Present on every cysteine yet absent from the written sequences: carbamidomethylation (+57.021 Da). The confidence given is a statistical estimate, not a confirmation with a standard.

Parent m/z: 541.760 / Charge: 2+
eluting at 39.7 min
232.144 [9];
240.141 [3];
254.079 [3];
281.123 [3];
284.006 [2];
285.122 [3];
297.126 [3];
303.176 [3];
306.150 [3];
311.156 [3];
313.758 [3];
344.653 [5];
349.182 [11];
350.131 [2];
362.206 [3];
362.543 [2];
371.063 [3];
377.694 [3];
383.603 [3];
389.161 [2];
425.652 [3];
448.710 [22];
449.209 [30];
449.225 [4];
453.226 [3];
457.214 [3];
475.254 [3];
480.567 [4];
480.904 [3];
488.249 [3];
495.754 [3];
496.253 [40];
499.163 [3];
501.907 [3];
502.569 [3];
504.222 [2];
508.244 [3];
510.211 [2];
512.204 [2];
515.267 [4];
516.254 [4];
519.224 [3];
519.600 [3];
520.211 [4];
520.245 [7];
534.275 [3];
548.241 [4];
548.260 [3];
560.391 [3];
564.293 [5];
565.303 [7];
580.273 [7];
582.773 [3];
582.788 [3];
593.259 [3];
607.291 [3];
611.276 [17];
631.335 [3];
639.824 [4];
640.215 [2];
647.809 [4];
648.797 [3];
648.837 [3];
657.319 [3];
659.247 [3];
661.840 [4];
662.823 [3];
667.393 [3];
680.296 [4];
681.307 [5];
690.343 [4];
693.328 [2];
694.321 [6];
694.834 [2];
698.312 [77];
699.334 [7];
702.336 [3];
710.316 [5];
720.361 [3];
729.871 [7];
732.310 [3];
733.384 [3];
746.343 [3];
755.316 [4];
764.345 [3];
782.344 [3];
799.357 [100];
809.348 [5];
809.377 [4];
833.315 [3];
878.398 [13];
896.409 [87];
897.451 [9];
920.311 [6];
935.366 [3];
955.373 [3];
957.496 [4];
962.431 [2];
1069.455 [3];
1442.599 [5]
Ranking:
* SVPTSDFSSR - 99%
Modifications: none
Explained intensity: 52%
Cleavages seen: 6 of 9
Source protein: Cell wall alpha-1,3-glucan synthase ags1 (ags1, Q9USK8)
Location: 822-831
Organism: Schizosaccharomyces pombe
Neutral mass: 1081.505 Da
Fragment annotation:
mz,ion
349.182,y3
448.710,y8^2+
496.253,y4
593.259,y5-18
611.276,y5
680.296,y6-18
698.312,y6
782.344,y7-17
799.357,y7
878.398,y8-18
896.409,y8

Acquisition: In terms of species, the sample is from Schizosaccharomyces pombe 927. The study identifies translational activators (Cbp7, Cbp8) and partners controlling Cytb and Cox1 synthesis in fission yeast mitochondria. cMyc-tagged Cbp7, Mrh5 and Ppr4 were immunoprecipitated from mitochondrial extracts, with an untagged wild type as control, and co-purifying proteins were identified by LC-MS/MS. Conditions of this sample: material: mitochondria; extract: anti-cMyc immunoprecipitate. The peptides come from proteins digested with trypsin. Which instrument? timsTOF Pro.